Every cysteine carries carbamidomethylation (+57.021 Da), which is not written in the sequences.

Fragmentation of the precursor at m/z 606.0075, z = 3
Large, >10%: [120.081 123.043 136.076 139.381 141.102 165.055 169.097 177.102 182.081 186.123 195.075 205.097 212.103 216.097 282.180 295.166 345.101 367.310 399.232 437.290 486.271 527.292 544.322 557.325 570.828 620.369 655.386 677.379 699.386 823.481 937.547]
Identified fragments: 120.081 [imm F]; 136.076 [imm Y]; 141.102 [internal-PA-CO]; 169.097 [internal-PA]; 177.102 [internal-GF-CO]; 182.081 [y1]; 186.123 [internal-GK]; 205.097 [internal-GF]; 212.103 [internal-NP]; 282.180 [internal-PAL]; 295.166 [y2]; 399.232 [b3]; 486.271 [internal-PALGF]; 527.292 [b5]; 570.828 [b11++]; 620.369 [b12++]; 655.386 [b6]; 677.379 [b13++]; 823.481 [b8]
Leading candidate: RLEAGKPALGFVNPALY
ID confidence: 0.99
Other possibilities: nothing close
Calculated mass: 1815.0043 Da
Mass error: -2.0 ppm
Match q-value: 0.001
Precursor neutral mass: 1815.001 Da
Peptide ends: one end was not made by the enzyme

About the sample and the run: The digestion used trypsin. MS instrument: Q Exactive HF.